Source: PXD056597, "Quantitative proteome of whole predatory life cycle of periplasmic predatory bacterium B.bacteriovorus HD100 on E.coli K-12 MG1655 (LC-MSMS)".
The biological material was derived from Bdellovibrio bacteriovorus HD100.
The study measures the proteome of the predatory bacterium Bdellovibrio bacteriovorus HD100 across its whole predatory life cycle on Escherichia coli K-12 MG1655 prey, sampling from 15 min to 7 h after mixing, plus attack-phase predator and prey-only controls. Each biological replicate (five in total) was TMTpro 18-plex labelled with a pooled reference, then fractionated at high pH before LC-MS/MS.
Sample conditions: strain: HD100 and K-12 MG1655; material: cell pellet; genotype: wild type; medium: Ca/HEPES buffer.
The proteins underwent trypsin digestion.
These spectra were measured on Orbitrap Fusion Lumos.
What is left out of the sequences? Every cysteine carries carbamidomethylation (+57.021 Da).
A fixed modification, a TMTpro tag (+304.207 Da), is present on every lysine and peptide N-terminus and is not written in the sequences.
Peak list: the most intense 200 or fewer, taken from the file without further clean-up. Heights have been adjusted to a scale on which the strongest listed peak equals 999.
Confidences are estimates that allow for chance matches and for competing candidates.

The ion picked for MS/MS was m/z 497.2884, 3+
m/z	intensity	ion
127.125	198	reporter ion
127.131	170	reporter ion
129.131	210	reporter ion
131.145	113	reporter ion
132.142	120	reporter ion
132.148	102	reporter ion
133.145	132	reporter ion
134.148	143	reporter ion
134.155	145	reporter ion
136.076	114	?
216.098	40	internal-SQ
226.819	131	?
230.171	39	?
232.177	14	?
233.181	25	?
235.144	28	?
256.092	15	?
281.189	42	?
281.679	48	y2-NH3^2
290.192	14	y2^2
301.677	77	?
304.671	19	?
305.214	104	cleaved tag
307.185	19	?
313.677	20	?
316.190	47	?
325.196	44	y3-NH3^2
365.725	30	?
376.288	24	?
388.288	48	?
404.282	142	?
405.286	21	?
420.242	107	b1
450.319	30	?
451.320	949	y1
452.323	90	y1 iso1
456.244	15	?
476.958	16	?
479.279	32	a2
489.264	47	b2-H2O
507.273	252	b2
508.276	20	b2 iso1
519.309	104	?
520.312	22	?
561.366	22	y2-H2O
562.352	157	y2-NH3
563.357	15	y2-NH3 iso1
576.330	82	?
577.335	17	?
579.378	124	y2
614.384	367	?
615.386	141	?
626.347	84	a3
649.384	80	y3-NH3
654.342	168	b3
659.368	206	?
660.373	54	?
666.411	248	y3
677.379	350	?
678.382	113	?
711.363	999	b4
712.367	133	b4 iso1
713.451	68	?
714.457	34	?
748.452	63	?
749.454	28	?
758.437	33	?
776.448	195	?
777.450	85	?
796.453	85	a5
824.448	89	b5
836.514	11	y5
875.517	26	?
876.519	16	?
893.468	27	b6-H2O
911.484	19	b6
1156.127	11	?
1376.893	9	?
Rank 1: DSFGISQK (confidence 99%)
Mods: only the fixed ones | Elemental formula: C54[13C]14H110N12[15N]4O20 | Monoisotopic mass: 1488.8433 Da | Matched intensity: 65% | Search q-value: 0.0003 | Taxon: Bdellovibrio bacteriovorus | Observed mass: 1488.843 Da | Stretches of unproven order: none